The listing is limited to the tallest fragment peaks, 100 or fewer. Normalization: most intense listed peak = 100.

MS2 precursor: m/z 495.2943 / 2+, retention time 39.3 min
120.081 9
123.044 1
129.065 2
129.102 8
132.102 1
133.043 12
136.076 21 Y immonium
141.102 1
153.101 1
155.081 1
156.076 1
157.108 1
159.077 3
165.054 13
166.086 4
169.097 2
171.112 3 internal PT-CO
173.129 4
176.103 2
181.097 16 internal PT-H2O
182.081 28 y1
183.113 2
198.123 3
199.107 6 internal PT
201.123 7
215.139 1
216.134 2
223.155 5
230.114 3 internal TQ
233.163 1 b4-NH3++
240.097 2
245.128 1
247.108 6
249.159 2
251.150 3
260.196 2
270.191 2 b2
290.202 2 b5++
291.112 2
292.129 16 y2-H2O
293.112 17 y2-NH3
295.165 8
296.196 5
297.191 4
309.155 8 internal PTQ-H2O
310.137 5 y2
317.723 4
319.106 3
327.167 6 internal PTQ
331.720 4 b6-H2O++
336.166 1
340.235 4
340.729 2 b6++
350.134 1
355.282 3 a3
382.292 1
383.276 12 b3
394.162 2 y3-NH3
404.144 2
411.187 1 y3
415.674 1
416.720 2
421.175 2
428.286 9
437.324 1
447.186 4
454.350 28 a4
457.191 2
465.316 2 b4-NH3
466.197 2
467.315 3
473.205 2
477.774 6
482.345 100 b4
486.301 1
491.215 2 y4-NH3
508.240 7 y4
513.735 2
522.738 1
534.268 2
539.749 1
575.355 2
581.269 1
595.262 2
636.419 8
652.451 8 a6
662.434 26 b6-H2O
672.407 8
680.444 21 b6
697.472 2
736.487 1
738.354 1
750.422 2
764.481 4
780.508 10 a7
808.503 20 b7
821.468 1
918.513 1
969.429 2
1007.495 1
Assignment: RLLVPTQY
Confidence in the match: 0.99
Could also be: none found
Theoretical neutral mass: 988.5706 Da
Cleavages seen: 6 of 7
Source protein: Insulin-like growth factor 2 mRNA-binding protein 1 (IGF2BP1, Q9NZI8)
Organism: Homo sapiens

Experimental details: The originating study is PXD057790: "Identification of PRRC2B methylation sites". Taxonomy: Homo sapiens. Sample details: strain: HEK 293T; extract: chymotrypsin digest. The digest was prepared with chymotrypsin. The measurements used Q Exactive as the mass spectrometer and HCD for fragmentation.